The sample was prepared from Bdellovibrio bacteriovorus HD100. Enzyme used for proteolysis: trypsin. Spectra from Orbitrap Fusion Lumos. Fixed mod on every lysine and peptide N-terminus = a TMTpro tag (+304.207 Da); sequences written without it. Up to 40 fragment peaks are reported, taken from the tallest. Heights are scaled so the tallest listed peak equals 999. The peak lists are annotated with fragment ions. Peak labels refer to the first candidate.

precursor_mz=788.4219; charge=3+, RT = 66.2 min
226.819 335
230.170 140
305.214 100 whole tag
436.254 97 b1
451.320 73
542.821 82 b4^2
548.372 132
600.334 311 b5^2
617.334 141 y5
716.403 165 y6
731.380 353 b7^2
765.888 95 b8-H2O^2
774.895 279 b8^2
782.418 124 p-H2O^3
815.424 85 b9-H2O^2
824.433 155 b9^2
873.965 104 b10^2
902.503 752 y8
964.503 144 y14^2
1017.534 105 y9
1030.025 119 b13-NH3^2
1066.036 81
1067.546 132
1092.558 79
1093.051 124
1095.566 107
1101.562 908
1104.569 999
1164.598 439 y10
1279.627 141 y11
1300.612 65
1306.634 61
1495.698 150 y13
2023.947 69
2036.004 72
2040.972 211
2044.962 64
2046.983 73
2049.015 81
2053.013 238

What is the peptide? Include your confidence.
MKSEDFDSVVNTNLR 0.99

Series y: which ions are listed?
y5, y6, y8, y9, y10, y11, y13 and y14.

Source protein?
3-oxoacyl-[acyl-carrier-protein] reductase (B9G79_09045, A0A1Z3N8A1), residues 103 to 117.

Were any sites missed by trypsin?
Missed after K2; count 1.

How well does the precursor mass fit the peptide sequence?
Calculation gives m/z 788.4222, hence an error of -0.4 ppm.